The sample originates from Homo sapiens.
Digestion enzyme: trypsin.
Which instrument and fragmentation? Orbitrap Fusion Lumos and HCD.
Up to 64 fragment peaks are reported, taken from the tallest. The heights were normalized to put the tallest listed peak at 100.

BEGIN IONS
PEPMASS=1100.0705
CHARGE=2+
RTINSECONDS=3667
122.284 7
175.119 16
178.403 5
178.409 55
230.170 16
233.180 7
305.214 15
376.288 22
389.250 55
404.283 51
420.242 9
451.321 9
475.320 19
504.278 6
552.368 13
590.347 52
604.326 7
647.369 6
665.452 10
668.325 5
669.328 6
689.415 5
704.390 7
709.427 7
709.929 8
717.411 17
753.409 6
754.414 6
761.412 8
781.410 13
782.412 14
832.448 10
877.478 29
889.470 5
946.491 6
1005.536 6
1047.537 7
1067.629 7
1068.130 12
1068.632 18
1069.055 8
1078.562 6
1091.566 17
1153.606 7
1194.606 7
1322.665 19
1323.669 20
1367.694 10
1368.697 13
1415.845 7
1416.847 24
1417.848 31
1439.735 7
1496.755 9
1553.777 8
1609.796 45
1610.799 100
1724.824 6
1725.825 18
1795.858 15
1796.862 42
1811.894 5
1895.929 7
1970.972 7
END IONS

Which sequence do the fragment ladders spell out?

For precursor m/z 1100.0705 and charge 2+: neutral mass 2198.126 Da.

The y-ion series, read from the C-terminus, with a start of 19.018 (water plus a proton):
y1 175.119: +156.101 = R
y3 389.250: +214.131 = maybe L/I + T; order not shown
y4 504.278: +115.028 = D
y(n) 877.478: +373.200 = a gap that this step does not resolve
y(n) 1005.536: +128.058 = Q
y(n) 1367.694: +362.158 = a gap that this step does not resolve
y(n) 1609.796: +242.102 = maybe N + Q; order not shown
y(n) 1724.824: +115.028 = D
y(n) 1795.858: +71.034 = A
The whole peptide (MH+) lies 403.28 above the last y ion, matching V with the terminal +304.21

Series: b; read from: N-terminus; start: a proton (1.007):
b1 404.283: +403.276 = V with the terminal +304.21
b2 475.320: +71.037 = A
b3 590.347: +115.027 = D
b4 647.369: +57.022 = G
b5 704.390: +57.021 = G
b6 761.412: +57.022 = G
b7 832.448: +71.036 = A
b8 889.470: +57.022 = G
b9 946.491: +57.021 = G
b10 1047.537: +101.046 = T
b11 1194.606: +147.069 = F
b12 1322.665: +128.059 = Q

Together the steps give (tmtpro)-VADGGGAGGTFQ[373.200]D[214.131]R, with each open stretch written as its mass.

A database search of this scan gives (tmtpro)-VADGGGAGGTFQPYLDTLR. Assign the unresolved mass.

- PYL: calculated 373.200, observed 373.200
- TL: calculated 214.132, observed 214.131
The whole peptide comes to 2198.129 Da, against 2198.126 measured.

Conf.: 99%
Peak assignments:
y3 389.250
b3 590.347
b1 404.283
y16 1609.796
y7 877.478
a1 376.288
b12 isotope 1323.669
b12 1322.665
b2 475.320
precursor-NH3++ 1091.566
y1 175.119
cleaved tag 305.214
y18 1795.858
y12 isotope 1368.697
b7 832.448
y12 1367.694
b6 761.412
b11 1194.606
b10 1047.537
b5 704.390
y4 504.278
y17 1724.824
y8 1005.536
b4 647.369
b9 946.491
b8 889.470